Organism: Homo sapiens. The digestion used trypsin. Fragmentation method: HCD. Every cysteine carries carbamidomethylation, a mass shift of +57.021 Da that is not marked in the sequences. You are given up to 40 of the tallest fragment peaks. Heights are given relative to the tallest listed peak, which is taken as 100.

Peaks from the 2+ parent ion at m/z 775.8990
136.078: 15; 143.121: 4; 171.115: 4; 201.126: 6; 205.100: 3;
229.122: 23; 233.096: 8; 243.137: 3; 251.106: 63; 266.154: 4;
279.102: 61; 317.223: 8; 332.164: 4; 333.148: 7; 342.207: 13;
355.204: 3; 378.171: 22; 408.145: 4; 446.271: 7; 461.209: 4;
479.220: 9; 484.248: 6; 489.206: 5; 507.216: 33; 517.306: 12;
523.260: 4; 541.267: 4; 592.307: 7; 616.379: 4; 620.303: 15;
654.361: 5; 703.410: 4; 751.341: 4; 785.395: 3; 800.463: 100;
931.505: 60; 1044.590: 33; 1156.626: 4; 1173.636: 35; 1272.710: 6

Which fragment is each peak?
317.223 y3 | 446.271 y4 | 517.306 y5 | 616.379 y6 | 703.410 y7 | 800.463 y8 | 931.505 y9 | 1044.590 y10 | 1173.636 y11 | 1272.710 y12 | 279.102 b2 | 378.171 b3 | 507.216 b4 | 620.303 b5 | 751.341 b6 | 489.206 b4-H2O | 251.106 a2 | 479.220 a4 | 592.307 a5 | 143.121 int. VA-CO | 171.115 int. VA | 201.126 int. VE-CO | 229.122 int. VE | 243.137 int. EI | 342.207 int. VEI | 355.204 int. PSVA | 484.248 int. PSVAE | 541.267 int. PSVAEG | 136.078 immonium Y

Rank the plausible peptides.
#1 N(+0.98)YVEIMPSVAEGIK, very strong

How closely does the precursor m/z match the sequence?
Computed m/z 775.8922, giving +8.8 ppm error.

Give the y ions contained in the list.
y3, y4, y5, y6, y7, y8, y9, y10, y11 and y12.

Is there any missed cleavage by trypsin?
None present.